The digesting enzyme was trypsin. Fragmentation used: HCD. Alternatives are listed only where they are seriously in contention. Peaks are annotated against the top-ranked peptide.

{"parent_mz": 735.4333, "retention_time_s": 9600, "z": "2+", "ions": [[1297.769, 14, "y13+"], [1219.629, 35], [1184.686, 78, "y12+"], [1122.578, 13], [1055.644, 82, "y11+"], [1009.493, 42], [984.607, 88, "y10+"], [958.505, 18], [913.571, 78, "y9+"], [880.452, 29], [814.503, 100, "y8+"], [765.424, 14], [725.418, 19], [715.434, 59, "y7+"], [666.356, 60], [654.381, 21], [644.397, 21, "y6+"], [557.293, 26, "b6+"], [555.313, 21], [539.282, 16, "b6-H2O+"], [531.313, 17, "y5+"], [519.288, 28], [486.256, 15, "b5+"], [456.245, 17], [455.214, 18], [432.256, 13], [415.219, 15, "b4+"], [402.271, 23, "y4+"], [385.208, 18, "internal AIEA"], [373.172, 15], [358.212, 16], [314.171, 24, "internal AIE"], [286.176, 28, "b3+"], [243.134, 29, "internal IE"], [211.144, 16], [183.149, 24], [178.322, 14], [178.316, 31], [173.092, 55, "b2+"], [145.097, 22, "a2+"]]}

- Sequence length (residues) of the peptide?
  It contains 15 residues.

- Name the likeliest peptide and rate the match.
  * TAIEAAVVALEAAIK (confidence 99%)